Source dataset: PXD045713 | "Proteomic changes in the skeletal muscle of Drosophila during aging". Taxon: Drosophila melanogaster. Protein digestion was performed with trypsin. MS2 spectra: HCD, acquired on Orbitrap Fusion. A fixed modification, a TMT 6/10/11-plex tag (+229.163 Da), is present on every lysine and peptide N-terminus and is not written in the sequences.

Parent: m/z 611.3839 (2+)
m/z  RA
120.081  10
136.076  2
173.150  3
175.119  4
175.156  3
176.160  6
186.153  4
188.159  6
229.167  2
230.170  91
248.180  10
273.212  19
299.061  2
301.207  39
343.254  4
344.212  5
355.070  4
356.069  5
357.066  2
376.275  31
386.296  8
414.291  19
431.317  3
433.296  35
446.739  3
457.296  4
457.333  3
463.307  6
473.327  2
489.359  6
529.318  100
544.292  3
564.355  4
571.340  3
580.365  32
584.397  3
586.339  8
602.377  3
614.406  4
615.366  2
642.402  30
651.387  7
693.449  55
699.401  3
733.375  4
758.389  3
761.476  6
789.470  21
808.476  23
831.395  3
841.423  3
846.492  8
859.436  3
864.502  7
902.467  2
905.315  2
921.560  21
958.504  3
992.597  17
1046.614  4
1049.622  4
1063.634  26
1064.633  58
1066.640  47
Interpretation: ALDLFGK (confidence 0.99)
Precursor mass error: -0.2 ppm | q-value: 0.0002 | Protein match: Regulatory protein zeste (prod, Q7JNE1) | Residues whose order the peaks leave open: none
Fragment annotation: imm(F) = 120.081; whole tag = 230.170; a1 = 273.212; b1 = 301.207; y1 = 376.275; a2 = 386.296; b2 = 414.291; y2 = 433.296; b3 = 529.318; y3 = 580.365; precursor-H2O++ = 602.377; a4 = 614.406; b4 = 642.402; y4 = 693.449; a5 = 761.476; b5 = 789.470; y5 = 808.476; b6 = 846.492; y6 = 921.560
Probable second peptide in the scan: NLEM(ox)VSFLSTSK/3 at m/z 610.67, with b2 = 457.296; y2 = 463.307; y3 = 564.355; b3 = 586.339; y4 = 651.387; b4 = 733.375